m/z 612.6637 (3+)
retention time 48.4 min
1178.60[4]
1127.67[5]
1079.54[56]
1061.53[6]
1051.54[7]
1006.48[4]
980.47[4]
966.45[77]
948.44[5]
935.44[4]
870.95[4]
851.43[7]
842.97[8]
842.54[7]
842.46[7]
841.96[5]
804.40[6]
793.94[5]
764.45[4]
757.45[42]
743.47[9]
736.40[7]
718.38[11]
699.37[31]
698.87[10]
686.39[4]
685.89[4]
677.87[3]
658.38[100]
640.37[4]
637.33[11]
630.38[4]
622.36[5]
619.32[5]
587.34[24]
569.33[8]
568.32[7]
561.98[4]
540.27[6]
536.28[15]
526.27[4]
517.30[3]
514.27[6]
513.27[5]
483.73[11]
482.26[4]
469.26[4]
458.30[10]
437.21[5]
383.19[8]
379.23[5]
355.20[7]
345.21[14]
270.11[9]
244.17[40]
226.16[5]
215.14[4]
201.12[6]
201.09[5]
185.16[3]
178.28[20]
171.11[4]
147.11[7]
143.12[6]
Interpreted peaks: 147.11 y1, 244.17 y2, 345.21 y3, 458.30 y4, 587.34 y5, 658.38 y6, 757.45 y7, 379.23 y7²⁺, 171.11 b2, 437.21 b4, 536.28 b5, 637.33 b6, 736.40 b7, 851.43 b8, 966.45 b9, 483.73 b9²⁺, 1079.54 b10, 540.27 b10²⁺, 1178.60 b11, 226.16 y2-H2O, 569.33 y5-H2O, 640.37 y6-H2O, 619.32 b6-H2O, 948.44 b9-H2O, 1061.53 b10-H2O, 143.12 a2, 1051.54 a10, 201.09 internal AE, 201.12 internal VT, 215.14 internal IT
What it could be:
1. GLEHVTVDDLVAEITPK - 0.99
Formula: C81H134N20O28; Share of listed intensity explained: 69%; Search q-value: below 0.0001; Observed mass: 1834.969 Da; Residues the ladder does not order: G1-L2, E3-H4

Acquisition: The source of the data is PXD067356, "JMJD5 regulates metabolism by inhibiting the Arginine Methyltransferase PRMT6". Organisms in this study: Homo sapiens and Mus musculus. The sample: genotype: JMJD5 catalytically dead mutant. Digestion protease: trypsin. Setup: Orbitrap Fusion Lumos, HCD.